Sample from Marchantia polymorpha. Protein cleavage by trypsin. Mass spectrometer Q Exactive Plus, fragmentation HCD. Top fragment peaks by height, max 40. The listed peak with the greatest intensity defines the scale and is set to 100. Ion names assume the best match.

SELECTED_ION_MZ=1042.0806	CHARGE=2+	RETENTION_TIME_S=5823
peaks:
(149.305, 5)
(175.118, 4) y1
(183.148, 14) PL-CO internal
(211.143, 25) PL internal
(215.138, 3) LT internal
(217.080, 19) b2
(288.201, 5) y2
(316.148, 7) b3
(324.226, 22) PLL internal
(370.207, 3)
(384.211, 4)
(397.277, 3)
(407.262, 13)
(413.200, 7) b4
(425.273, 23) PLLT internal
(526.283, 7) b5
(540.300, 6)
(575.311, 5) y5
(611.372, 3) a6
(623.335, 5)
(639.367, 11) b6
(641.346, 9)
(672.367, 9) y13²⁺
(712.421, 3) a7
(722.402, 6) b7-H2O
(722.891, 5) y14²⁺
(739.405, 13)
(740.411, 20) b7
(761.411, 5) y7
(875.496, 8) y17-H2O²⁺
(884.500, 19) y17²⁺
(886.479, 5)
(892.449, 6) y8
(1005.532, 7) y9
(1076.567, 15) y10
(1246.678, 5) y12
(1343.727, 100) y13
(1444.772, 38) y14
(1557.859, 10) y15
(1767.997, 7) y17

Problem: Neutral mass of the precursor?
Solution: 2082.147 Da, calculated as (m/z − 1.00728) × 2.

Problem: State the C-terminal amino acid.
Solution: R, that is, arginine.

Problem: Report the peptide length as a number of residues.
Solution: Its length is 20 residues.

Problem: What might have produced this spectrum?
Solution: {"SEVPLLTPGIAIMSVGTEIR": "very high, 99%"}